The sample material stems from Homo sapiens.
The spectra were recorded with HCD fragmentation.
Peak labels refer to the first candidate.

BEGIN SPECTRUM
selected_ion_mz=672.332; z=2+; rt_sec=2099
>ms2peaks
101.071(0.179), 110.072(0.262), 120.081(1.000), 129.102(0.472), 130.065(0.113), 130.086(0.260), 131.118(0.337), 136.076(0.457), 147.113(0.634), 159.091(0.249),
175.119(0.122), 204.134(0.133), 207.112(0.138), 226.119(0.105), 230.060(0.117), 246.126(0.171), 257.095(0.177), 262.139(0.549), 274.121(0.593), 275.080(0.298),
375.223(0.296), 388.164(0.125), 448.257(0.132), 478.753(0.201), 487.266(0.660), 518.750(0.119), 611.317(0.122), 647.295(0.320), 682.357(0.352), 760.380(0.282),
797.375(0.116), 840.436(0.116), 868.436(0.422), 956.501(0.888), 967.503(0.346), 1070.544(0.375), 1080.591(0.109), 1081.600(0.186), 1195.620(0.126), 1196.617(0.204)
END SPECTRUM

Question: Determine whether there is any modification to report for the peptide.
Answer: Yes, list carbamidomethylation on C2 and carbamidomethylation on C7.

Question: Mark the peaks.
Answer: y1 +K 147.113, y2 +G 204.134, y4 +PW 487.266, y5 +C[+57.0215] 647.295, y6 +L 760.380, y8 +PV 956.501, y8^2 478.753, y9 +N 1070.544, b2 +IC[+57.0215] 274.121, b3 +N 388.164, y1-H2O 129.102, y1-NH3 130.086, a2 246.126, int(C[+57.0215]N) 275.080, immonium W 159.091

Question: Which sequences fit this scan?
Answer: IC[+57.0215]NPVLC[+57.0215]PWGK
Conf.: 0.99

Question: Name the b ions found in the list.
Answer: b2 and b3.

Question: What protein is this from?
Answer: S-formylglutathione hydrolase (ESD, P10768), residues 175 to 185.